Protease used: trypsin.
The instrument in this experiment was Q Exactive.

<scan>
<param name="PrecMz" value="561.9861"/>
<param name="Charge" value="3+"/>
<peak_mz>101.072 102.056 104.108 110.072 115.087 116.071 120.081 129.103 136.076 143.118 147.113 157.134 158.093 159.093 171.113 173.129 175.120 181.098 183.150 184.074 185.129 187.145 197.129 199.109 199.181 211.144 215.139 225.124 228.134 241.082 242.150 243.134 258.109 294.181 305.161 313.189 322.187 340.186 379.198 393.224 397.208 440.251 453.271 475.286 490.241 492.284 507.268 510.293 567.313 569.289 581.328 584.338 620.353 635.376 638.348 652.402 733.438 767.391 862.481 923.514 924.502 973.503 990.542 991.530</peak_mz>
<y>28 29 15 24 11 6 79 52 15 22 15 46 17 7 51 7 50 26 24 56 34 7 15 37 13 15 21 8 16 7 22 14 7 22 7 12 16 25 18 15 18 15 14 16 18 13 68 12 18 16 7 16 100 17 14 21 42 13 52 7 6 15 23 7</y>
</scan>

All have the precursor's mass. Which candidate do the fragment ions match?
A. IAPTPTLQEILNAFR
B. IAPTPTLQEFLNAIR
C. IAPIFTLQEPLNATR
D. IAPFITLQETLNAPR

IAPTPTLQEILNAFR, labeled A.

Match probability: 0.99
Peaks accounted for: 101.072 immonium Q, 102.056 immonium E, 120.081 immonium F, 157.134 a2, 158.093 y1-NH3, 171.113 internal-PT-CO, 175.120 y1, 181.098 internal-PT-H2O, 185.129 b2, 187.145 internal-TL-CO, 197.129 internal-TL-H2O, 199.109 internal-PT, 215.139 internal-TL, 225.124 internal-EI-H2O, 228.134 internal-LN, 242.150 internal-LQ, 243.134 internal-EI, 258.109 internal-QE, 305.161 y2-NH3, 322.187 y2, 393.224 y3, 397.208 internal-PTPT, 440.251 internal-PTLQ, 490.241 y4-NH3, 507.268 y4, 510.293 internal-PTPTL, 581.328 b6, 620.353 y5, 638.348 internal-PTPTLQ, 733.438 y6, 862.481 y7, 973.503 y8-NH3, 990.542 y8